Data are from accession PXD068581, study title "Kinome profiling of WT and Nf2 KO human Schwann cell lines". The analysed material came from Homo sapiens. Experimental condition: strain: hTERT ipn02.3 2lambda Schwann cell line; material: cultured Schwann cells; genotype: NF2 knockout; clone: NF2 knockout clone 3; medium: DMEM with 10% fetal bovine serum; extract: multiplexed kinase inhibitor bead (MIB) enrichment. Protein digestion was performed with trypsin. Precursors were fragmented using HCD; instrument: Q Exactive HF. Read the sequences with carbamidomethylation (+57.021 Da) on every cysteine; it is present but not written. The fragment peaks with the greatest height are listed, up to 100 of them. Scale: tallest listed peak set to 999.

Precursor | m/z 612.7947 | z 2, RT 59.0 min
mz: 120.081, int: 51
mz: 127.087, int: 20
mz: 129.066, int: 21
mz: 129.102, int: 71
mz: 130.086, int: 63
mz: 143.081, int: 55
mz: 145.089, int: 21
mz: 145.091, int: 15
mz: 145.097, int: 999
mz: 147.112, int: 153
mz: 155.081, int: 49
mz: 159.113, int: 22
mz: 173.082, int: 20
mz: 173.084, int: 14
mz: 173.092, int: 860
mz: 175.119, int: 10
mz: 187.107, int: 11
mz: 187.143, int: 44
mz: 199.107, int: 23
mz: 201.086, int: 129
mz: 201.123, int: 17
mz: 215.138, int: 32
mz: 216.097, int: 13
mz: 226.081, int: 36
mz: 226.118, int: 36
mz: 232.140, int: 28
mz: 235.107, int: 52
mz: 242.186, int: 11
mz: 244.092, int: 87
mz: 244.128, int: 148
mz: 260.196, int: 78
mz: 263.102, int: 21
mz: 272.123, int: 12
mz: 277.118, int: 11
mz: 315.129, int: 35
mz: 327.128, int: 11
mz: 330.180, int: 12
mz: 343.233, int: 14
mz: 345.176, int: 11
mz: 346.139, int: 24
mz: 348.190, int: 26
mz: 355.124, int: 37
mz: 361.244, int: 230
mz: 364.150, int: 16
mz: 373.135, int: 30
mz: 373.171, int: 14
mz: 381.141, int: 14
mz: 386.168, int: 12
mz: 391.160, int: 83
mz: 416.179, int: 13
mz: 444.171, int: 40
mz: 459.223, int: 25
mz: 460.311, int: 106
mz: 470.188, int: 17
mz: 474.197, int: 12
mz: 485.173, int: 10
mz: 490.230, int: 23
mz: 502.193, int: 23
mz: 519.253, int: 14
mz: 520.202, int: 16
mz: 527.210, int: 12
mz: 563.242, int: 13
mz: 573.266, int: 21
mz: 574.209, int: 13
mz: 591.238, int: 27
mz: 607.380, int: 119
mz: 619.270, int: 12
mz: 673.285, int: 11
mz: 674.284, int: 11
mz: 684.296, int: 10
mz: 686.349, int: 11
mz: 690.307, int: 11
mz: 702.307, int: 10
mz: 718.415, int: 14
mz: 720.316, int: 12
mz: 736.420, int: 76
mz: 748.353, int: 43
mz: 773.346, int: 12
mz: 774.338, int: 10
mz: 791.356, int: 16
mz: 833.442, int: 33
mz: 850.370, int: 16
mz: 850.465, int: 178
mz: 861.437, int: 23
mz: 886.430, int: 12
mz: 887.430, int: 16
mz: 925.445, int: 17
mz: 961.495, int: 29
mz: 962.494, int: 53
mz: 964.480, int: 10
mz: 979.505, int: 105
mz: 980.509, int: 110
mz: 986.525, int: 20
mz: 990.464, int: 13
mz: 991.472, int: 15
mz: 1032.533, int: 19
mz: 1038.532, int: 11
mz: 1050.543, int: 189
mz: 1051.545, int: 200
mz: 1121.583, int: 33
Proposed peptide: DFTLTQTADGR
Match probability: 0.65
Neutral mass: 1223.575 Da
Marked peaks:
ion	m/z
y1	175.12
y2	232.14
y5	519.25
y7	748.35
y8	861.44
y9	962.49
b2	263.10
b3	364.15
b3-H2O	346.14
b4-H2O	459.22
a2	235.11
Imm-F	120.08